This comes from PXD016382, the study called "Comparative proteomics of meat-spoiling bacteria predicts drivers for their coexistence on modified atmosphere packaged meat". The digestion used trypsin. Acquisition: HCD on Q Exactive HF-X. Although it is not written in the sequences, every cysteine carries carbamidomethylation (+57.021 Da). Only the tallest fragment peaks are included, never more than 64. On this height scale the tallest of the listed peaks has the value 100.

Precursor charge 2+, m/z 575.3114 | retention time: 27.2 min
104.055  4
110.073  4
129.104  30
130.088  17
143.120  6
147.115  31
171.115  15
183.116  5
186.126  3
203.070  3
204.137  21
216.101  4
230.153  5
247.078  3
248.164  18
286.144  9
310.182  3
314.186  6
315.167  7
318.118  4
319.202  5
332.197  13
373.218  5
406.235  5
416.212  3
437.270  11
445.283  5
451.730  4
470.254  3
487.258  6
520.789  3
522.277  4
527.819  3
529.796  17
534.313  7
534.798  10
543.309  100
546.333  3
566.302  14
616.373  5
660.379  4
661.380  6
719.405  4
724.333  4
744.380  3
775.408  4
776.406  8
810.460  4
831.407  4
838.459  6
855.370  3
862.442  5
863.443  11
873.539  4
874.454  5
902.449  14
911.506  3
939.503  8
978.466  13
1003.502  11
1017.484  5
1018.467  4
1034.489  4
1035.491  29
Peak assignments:
147.12 y1 +K
248.16 y2 +T
319.20 y3 +A
406.24 y4 +S
616.37 y6 +PL
437.27 y8++ +TR
744.38 b6
831.41 b7 +S
416.21 b7++
902.45 b8 +A
451.73 b8++
1003.50 b9 +T
129.10 y1-H2O
130.09 y1-NH3
230.15 y2-H2O
838.46 b8-CH4SO
939.50 b9-CH4SO
874.45 a8
543.31 parent-CH4SO++
566.30 parent-H2O++
104.06 imm. M
Possible identities:
#1 M[Oxidation]ETRPLSATK - 99%
Modifications: oxidation on M1
Error: +19.4 ppm
Explained intensity: 52%
Bonds covered: 6 of 9
Measured neutral mass: 1148.608 Da
Cleavage: one end was not made by the enzyme
Order not shown by the fragments: M1-E2, T3-R4, P5-L6